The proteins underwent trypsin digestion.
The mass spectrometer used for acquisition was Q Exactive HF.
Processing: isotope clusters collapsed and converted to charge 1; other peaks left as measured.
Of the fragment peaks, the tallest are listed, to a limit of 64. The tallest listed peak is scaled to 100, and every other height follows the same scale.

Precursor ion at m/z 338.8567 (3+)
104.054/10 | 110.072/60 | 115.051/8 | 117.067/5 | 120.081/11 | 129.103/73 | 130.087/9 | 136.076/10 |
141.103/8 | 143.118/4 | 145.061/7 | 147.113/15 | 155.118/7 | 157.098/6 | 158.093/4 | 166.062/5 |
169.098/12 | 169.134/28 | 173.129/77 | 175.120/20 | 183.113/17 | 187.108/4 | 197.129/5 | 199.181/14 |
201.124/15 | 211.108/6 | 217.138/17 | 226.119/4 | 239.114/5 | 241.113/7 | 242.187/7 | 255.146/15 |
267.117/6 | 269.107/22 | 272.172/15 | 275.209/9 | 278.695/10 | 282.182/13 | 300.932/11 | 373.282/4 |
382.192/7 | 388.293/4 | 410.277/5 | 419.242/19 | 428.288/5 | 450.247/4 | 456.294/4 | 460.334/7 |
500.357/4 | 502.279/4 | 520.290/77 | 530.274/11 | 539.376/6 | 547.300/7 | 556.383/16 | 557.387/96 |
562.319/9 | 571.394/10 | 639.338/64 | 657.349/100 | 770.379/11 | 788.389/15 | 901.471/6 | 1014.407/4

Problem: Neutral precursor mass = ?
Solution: The expression (m/z − 1.00728) × 3 evaluates to 1013.548 Da.

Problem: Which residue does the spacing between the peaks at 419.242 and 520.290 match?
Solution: The gap amounts to 101.048; the matching residue is threonine (T) at residue mass 101.048.

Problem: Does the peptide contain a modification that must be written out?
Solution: No, there is none to report.

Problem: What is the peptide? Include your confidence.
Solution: ILMHTFPR [0.99]

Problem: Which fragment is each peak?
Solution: imm(M) 104.05, imm(H) 110.07, imm(F) 120.08, y1-17 158.09, y1 175.12, a2 199.18, internal HT 239.11, internal MH-28 241.11, y2-17 255.15, internal MH 269.11, y2 272.17, internal LMH 382.19, y3 419.24, y4-18 502.28, y4 520.29, y5-18 639.34, y5 657.35, y6-18 770.38, y6 788.39, y7 901.47

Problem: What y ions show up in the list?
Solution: y1, y2, y3, y4, y5, y6 and y7.

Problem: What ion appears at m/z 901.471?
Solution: For m/z 901.471, the assignment is y7: the last 7 residues (LMHTFPR), charge 1+.

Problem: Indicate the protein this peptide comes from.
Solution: Nucleolar complex protein 3 homolog (Noc3l, Q8VI84), residues 650 to 657.

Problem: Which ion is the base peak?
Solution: The signal at m/z 657.349 corresponds to y5, namely the last 5 residues (HTFPR), charge 1+.